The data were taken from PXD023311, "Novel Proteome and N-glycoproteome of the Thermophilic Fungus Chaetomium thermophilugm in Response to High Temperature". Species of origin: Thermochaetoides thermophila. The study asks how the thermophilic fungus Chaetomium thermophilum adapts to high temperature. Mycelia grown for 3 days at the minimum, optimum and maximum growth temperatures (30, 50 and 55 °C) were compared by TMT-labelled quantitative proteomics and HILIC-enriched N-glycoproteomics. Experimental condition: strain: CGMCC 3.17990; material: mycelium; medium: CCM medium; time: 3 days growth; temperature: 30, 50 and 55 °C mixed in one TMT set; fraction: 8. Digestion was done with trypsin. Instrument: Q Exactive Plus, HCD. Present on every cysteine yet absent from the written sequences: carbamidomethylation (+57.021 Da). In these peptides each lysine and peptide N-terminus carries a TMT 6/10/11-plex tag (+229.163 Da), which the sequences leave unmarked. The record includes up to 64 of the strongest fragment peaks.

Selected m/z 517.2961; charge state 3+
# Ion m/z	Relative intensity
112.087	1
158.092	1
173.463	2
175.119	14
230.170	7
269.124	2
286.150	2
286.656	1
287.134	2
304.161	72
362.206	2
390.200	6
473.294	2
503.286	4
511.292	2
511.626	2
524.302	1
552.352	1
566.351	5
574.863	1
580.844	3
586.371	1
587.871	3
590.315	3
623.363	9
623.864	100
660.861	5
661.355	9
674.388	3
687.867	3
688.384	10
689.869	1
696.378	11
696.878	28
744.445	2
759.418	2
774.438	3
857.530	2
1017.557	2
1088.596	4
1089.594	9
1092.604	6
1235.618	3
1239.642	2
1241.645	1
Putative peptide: CLSAIKDER
Estimated confidence: very strong
Other contenders: none close
Modified residues: only the fixed ones; Formula: C60[13C]8H118N16[15N]2O20S; Monoisotopic mass: 1548.8700 Da; Bonds covered: 8 of 8; Observed mass: 1548.866 Da
Peaks accounted for: 112.087 imm. R-NH3 | 158.092 y1-NH3+ | 175.119 y1+ | 230.170 intact tag | 286.150 y2-H2O+ | 287.134 y2-NH3+ | 304.161 y2+ | 362.206 a1+ | 390.200 b1+ | 473.294 int. KD | 503.286 b2+ | 511.292 precursor-H2O+++ | 511.626 precursor-NH3+++ | 524.302 y7++ | 566.351 b6++ | 580.844 y8++ | 586.371 int. IKD | 590.315 b3+ | 623.864 b7++ | 661.355 b4+ | 688.384 b8++ | 759.418 y4-NH3+ | 774.438 b5+